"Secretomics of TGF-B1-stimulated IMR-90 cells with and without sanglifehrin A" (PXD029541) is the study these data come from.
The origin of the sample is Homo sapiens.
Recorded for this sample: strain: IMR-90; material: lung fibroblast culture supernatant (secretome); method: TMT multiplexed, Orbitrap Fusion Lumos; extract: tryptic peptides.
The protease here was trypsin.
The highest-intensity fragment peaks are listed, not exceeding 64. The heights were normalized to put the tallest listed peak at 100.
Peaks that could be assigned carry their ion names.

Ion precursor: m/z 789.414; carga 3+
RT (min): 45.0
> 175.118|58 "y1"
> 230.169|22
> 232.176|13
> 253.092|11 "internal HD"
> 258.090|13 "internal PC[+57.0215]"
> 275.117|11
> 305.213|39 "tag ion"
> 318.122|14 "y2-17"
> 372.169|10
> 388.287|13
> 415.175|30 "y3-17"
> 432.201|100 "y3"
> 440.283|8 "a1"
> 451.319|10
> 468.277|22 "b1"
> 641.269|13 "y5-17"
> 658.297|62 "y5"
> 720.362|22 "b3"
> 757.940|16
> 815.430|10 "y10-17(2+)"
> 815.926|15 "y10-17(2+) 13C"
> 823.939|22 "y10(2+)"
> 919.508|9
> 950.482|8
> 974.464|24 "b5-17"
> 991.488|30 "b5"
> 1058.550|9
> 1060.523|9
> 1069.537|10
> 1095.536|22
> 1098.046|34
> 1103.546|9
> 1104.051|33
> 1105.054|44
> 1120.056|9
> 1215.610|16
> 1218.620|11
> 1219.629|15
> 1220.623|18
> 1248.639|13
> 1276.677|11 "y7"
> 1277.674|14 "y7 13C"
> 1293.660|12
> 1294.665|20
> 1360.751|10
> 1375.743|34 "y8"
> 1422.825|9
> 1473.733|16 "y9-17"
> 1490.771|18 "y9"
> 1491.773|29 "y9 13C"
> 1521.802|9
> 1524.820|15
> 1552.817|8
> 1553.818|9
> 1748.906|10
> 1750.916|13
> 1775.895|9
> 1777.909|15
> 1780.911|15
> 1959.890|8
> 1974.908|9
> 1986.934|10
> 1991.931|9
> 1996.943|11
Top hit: [+304.2071]-YHDRDVWK[+304.2071]PEPC[+57.0215]R
Est. probability: 0.99
Elemental formula: C93[13C]14H162N26[15N]4O28S; Calculated mass: 2365.2247 Da; Share of listed intensity explained: 52%; Backbone bonds with an ion: 8 of 12; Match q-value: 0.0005; Species: Homo sapiens; Precursor neutral mass: 2365.220 Da; Order not fixed by the main ion series: H2-D3, W7-K8, P9-E10, P11-C12